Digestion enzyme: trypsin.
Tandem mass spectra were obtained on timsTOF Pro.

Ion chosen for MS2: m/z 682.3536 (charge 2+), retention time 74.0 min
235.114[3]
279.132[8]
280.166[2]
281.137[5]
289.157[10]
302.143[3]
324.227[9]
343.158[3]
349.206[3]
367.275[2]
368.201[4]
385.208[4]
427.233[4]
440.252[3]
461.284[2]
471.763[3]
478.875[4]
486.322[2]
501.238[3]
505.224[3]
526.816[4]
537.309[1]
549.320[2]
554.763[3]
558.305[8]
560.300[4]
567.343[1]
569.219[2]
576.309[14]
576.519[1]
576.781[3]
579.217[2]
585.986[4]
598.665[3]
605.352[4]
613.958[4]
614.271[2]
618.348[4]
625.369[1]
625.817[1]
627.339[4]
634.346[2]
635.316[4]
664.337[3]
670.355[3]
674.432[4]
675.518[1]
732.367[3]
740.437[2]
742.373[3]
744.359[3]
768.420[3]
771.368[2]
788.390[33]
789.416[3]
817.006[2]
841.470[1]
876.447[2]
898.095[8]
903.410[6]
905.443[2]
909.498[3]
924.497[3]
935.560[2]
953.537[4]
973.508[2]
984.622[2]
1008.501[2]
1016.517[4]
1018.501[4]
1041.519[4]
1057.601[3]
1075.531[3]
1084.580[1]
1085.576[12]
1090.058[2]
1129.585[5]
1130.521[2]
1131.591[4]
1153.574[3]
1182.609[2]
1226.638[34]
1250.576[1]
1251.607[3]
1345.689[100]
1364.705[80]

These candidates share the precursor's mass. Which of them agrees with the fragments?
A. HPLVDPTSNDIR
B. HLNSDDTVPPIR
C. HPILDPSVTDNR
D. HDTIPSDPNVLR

Best fit: C

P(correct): 99%
Peaks accounted for:
235.114	b2
289.157	y2
324.227	internal PIL
385.208	internal PSVT
461.284	b4
471.763	b9-18^2
505.224	y4
558.305	b5-18
576.309	b5
614.271	internal PSVTDN
742.373	b7-18
771.368	y7-17
788.390	y7
841.470	b8-18
903.410	y8
1016.517	y9
1075.531	b10
1129.585	y10
1226.638	y11